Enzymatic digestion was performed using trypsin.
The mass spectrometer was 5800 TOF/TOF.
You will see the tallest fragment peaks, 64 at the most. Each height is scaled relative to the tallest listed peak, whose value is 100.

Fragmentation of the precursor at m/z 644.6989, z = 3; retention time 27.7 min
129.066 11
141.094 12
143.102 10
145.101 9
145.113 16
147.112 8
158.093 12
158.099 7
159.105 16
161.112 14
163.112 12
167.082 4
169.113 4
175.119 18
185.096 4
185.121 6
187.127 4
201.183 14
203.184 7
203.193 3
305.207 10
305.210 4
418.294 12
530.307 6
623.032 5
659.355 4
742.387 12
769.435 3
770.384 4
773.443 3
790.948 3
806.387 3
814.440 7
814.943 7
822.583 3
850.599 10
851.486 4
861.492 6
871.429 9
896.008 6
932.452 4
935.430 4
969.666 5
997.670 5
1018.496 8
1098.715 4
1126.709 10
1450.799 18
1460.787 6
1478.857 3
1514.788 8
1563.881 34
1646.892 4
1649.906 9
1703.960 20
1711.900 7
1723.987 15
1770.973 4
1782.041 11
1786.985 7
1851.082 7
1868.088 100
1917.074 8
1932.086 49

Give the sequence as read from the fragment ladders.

Precursor m/z = 644.6989, charge = 3+, neutral mass = 1931.075 Da.

Series: y; read from: C-terminus; start: water plus a proton (19.018):
y1 175.119: +156.101 = R
y? 530.307: +355.188 = an unread stretch
y? 659.355: +129.048 = E
y? 806.387: +147.032 = M(+15.99)
y? 935.430: +129.043 = E
y? 1514.788: +579.358 = perhaps F + K(+304.21) (order unknown)
Delta (MH+ - last y): 417.29 = L/I with the terminal +304.21

b-ion series, N-terminus onward, starting at 1.007 (a proton):
b1 418.294: +417.287 = L/I with the terminal +304.21
b2 850.599: +432.305 = K(+304.21)
b3 997.670: +147.071 = F
b4 1126.709: +129.039 = E

These steps get as far as [+304.2054]-LK[+304.2054]FEM[+15.9949]E{355.188}R, leaving the gaps open. Leu and Ile weigh the same, so both are written L.

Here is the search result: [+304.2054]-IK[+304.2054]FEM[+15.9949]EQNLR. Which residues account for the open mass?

The gap of 355.188 is QNL, calculated 355.186.
Its calculated mass is 1931.076 Da, and the precursor gives 1931.075.

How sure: 99%
Peak assignments:
1932.086 prec
175.119 y1
1450.799 y9-CH4SO
742.387 y6-CH4SO
158.093 y1-NH3
418.294 b1
1126.709 b4
850.599 b2
871.429 y7-CH4SO
1018.496 y8-CH4SO
1514.788 y9
814.943 b8-NH3^2 M+1
814.440 b8-NH3^2
530.307 y4
969.666 a3
997.670 b3
935.430 y7
1098.715 a4
659.355 y5
806.387 y6